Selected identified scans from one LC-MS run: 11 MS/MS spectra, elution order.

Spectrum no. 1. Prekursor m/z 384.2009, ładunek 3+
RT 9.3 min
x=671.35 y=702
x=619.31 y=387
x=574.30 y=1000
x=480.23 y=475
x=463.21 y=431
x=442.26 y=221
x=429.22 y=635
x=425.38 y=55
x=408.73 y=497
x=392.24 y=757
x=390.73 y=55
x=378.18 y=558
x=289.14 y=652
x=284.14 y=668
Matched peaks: 378.18 y3, 574.30 y5, 671.35 y6, 429.22 y8^2, 480.23 b4, 289.14 b5^2, 463.21 b4-NH3
Suggested sequence: HRGEPPVAC(+57.02)K (good)
Precursor mass error: +8.3 ppm | Intensity explained: 63% | Measured neutral mass: 1149.581 Da

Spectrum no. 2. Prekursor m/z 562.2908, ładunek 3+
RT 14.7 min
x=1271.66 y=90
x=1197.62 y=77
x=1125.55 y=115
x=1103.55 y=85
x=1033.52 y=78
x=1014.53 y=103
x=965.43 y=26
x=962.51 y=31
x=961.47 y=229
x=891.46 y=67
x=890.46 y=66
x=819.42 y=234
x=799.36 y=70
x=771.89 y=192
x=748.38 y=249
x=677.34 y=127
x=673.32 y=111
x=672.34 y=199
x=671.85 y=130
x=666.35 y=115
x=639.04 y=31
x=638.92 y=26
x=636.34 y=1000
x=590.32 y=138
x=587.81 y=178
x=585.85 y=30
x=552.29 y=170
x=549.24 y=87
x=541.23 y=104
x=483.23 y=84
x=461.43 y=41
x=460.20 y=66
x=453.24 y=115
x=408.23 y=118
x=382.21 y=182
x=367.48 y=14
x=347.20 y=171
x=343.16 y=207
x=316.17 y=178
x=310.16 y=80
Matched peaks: 590.32 y5, 677.34 y6, 748.38 y7, 819.42 y8, 890.46 y9, 1103.55 y12, 552.29 y12^2, 587.81 y13^2, 1271.66 y14, 636.34 y14^2, 671.85 y15^2, 771.89 y17^2, 343.16 b4, 1014.53 y11-H2O, 460.20 internal SKDE, 891.46 y9 13C
Suggested sequence: AAAEAPAAAAAAASKDEAK (firm)
Precursor mass error: +4.6 ppm | Intensity explained: 57% | Measured neutral mass: 1683.851 Da

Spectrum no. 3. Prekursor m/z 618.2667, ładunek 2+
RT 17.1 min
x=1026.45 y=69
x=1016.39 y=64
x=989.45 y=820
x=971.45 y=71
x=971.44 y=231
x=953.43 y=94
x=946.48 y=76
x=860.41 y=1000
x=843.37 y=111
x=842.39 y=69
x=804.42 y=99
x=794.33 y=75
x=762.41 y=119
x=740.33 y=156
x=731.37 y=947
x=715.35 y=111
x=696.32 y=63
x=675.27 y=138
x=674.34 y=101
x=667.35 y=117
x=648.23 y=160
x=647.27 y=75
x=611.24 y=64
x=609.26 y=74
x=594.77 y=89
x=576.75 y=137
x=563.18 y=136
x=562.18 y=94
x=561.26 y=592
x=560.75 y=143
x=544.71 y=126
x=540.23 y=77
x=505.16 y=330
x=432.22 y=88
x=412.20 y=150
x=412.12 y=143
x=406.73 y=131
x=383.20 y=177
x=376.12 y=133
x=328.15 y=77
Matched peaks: 432.22 y3, 561.26 y4, 674.34 y5, 731.37 y6, 860.41 y7, 989.45 y8, 560.75 y9^2, 376.12 b3, 505.16 b4, 562.18 b5, 675.27 b6, 842.39 y7-H2O, 843.37 y7-NH3, 971.45 y8-H2O, 647.27 a6, 609.26 precursor-H2O^2
Suggested sequence: DMEEGLEQER (firm)
Precursor mass error: +4.3 ppm | Intensity explained: 64% | Measured neutral mass: 1234.519 Da

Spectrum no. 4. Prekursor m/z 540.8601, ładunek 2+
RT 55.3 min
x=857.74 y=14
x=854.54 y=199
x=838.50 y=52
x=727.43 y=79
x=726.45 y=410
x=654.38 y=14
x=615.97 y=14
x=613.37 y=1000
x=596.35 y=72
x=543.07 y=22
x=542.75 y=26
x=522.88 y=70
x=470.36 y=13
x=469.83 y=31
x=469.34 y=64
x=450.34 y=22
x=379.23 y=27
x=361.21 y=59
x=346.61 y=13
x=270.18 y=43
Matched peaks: 613.37 y5, 726.45 y6, 854.54 y7, 596.35 y5-NH3, 450.34 b4-H2O
Suggested sequence: IIKIPIDIR (good)
Precursor mass error: -0.9 ppm | Intensity explained: 76% | Measured neutral mass: 1079.706 Da

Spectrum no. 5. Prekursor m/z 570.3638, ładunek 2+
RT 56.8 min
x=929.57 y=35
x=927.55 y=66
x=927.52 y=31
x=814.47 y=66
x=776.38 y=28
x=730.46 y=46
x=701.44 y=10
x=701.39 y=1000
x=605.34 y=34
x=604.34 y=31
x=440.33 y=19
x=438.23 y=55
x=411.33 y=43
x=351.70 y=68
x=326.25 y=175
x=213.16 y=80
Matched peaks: 604.34 y6, 701.39 y7, 814.47 y8, 927.55 y9, 213.16 b2, 326.25 b3
Suggested sequence: LVLIPASSLAR (good)
Precursor mass error: +5.0 ppm | Intensity explained: 79% | Measured neutral mass: 1138.713 Da

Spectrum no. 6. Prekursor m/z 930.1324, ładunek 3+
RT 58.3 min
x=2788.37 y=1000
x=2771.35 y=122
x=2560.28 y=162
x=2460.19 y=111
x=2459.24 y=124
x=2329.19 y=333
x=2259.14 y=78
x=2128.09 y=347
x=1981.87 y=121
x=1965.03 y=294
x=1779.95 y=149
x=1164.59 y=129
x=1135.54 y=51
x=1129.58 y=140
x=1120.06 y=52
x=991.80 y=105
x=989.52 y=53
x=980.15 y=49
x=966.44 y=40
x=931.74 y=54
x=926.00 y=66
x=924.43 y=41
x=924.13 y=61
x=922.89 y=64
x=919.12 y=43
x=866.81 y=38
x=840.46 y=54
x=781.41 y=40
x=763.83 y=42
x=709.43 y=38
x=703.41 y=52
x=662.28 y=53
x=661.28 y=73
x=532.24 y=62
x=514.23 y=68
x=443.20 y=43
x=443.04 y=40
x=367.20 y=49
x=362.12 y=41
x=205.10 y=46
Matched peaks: 781.41 y6, 1779.95 y15, 926.00 y16^2, 1965.03 y17, 2128.09 y18, 1164.59 y20^2, 2459.24 y21, 2560.28 y22, 532.24 b5, 661.28 b6, 1120.06 y19-H2O^2, 443.20 b4-H2O, 514.23 b5-H2O, 924.13 precursor-H2O^3, 2788.37 precursor
Suggested sequence: EVTMAEYNATPLVYLQSPDRHPTR (good)
Precursor mass error: +3.7 ppm | Intensity explained: 59% | Measured neutral mass: 2787.375 Da

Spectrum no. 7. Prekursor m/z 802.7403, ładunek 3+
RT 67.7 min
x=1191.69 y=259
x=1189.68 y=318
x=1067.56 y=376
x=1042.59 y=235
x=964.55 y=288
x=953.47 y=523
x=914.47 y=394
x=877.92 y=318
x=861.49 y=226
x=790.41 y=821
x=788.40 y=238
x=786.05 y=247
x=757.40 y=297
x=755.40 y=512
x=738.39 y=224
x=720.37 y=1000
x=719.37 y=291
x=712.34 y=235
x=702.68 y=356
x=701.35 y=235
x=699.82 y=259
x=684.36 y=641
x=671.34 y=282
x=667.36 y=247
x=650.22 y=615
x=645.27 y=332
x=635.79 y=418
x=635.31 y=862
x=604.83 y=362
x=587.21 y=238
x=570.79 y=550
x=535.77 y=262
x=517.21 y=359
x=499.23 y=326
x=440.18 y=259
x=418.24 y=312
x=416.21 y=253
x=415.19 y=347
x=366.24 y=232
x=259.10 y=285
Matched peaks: 418.24 y4, 719.37 y7, 790.41 y8, 953.47 y9, 684.36 b6, 755.40 b7, 701.35 y7-H2O, 738.39 b7-NH3
Suggested sequence: QQSINLAQGEAEALYATAEATAR (good)
Precursor mass error: +7.0 ppm | Intensity explained: 24% | Measured neutral mass: 2405.199 Da

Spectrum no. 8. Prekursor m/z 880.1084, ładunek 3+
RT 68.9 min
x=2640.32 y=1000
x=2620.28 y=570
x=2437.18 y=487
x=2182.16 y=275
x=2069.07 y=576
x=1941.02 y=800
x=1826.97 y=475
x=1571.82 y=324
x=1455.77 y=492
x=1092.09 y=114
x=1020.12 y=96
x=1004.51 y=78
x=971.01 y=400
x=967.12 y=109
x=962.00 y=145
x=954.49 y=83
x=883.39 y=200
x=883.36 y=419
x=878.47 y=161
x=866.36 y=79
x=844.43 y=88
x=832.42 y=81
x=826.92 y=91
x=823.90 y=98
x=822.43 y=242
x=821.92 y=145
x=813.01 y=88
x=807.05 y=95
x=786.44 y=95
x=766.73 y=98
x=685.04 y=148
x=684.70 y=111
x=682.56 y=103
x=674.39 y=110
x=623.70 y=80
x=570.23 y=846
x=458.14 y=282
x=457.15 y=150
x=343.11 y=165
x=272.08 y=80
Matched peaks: 1571.82 y14, 821.92 y15^2, 878.47 y16^2, 1826.97 y17, 1941.02 y18, 971.01 y18^2, 2069.07 y19, 2182.16 y20, 343.11 b3, 457.15 b4, 570.23 b5, 883.36 b8, 962.00 y18-H2O^2, 822.43 y15^2 13C
Suggested sequence: (-17.03)-QC(+57.02)ANLQNAIADAEQRGELALKDAR (good)
Precursor mass error: +4.0 ppm | Intensity explained: 51% | Measured neutral mass: 2637.303 Da

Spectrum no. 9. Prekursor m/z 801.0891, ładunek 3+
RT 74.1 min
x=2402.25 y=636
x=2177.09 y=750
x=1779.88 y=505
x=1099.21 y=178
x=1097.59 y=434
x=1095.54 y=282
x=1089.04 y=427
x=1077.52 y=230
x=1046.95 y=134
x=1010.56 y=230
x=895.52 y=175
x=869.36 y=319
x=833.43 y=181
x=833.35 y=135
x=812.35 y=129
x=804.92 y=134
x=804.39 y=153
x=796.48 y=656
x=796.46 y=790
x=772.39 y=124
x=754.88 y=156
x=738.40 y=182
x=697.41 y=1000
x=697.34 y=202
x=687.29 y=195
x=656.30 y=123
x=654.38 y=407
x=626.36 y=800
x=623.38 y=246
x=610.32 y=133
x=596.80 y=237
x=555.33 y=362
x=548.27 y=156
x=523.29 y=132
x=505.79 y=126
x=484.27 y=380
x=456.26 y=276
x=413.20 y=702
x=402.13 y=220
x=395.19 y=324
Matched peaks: 456.26 y4, 555.33 y5, 626.36 y6, 697.41 y7, 796.46 y8, 1010.56 y10, 505.79 y10^2, 1097.59 y11, 654.38 y13^2, 623.38 b6, 738.40 b7, 1077.52 b12-NH3, 413.20 internal PLSD
Suggested sequence: LLGPELDGNGGAPLSDVVAAVTAHK (good)
Precursor mass error: -8.1 ppm | Intensity explained: 45% | Measured neutral mass: 2400.245 Da

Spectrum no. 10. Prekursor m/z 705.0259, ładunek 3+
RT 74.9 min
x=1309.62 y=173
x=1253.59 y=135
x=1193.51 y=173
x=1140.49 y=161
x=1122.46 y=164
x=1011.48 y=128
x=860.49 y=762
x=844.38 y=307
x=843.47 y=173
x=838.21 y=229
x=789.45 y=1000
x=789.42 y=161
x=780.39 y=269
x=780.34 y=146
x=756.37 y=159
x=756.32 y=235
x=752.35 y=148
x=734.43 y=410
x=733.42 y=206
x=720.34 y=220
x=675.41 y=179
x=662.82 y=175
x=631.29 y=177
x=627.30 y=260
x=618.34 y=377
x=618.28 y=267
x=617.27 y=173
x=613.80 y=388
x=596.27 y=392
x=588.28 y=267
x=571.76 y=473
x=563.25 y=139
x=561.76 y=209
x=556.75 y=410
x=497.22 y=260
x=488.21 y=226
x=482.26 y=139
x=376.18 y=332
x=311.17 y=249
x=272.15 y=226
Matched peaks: 675.41 y7, 789.45 y9, 860.49 y10, 618.34 y13^2, 497.22 b8^2, 1140.49 b9, 1253.59 b10, 627.30 b10^2, 662.82 b11^2, 843.47 y10-NH3, 488.21 b8-H2O^2, 561.76 b9-H2O^2, 618.28 b10-H2O^2
Suggested sequence: EEKNFMVDFLAGGLSAAVSK (good)
Precursor mass error: -0.1 ppm | Intensity explained: 39% | Measured neutral mass: 2112.056 Da

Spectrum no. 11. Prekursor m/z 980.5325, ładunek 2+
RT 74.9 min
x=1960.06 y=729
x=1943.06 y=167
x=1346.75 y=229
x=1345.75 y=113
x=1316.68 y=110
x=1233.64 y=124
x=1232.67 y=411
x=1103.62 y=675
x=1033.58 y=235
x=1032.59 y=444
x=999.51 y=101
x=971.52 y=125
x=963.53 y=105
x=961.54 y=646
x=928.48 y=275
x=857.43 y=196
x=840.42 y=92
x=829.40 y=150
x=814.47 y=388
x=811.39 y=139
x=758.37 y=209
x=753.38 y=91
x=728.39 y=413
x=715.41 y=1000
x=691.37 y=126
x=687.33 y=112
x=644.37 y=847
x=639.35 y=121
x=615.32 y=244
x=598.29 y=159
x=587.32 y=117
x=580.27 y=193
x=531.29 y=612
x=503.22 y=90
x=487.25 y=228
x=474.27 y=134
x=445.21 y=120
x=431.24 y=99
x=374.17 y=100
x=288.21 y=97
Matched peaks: 288.21 y2, 474.27 y4, 531.29 y5, 644.37 y6, 715.41 y7, 814.47 y8, 961.54 y9, 1032.59 y10, 1103.62 y11, 1232.67 y12, 1345.75 y13, 487.25 b6, 615.32 b7, 728.39 b8, 857.43 b9, 928.48 b10, 999.51 b11, 1316.68 b14, 598.29 b7-NH3, 840.42 b9-NH3, 587.32 a7, 971.52 precursor-H2O^2, 1960.06 precursor
Suggested sequence: VAASSAQLEAAFVALGGELR (firm)
Precursor mass error: +4.0 ppm | Intensity explained: 77% | Measured neutral mass: 1959.050 Da

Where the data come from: Digestion of the proteins employed trypsin. Measurements were performed with Q Exactive as the instrument.